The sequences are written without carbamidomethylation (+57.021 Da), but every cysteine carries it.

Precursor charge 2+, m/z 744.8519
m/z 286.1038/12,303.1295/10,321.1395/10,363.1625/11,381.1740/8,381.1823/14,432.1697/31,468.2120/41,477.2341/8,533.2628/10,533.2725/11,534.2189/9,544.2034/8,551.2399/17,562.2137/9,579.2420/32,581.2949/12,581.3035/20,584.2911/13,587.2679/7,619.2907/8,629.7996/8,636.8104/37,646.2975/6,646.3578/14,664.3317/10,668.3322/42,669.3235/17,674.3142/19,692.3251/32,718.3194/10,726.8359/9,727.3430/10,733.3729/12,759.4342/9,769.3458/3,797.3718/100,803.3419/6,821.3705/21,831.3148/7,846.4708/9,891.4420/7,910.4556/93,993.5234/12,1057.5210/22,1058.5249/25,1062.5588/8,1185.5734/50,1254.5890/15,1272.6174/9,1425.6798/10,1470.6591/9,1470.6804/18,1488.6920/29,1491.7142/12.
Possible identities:
#1 DTSQFLESLSM[Oxidation]SK, 99%
Modified residues: oxidation on M11 | Formula: C62H101N15O25S | Precursor error: +5.3 ppm | Matched intensity: 70% | Cleavages seen: 9 of 12 | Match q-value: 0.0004
Fragment assignments:
b3-H2O+	286.1038
y3+	381.1823
b4+	432.1697
y4+	468.2120
internal-FLES	477.2341
b5-NH3+	562.2137
b5+	579.2420
y5+	581.2949
y10-H2O++	584.2911
y11++	636.8104
a6+	664.3317
y6+	668.3322
b6-H2O+	674.3142
b6+	692.3251
y7-CH4SO+	733.3729
y7+	797.3718
b7+	821.3705
y8+	910.4556
y9-CH4SO+	993.5234
y9+	1057.5210
y9+ iso1	1058.5249
y10+	1185.5734
y11-H2O+	1254.5890
y11+	1272.6174
precursor+	1488.6920

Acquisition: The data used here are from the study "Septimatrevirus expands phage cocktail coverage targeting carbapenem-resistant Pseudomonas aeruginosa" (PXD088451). The proteins underwent trypsin digestion. Tandem mass spectra were obtained on timsTOF HT.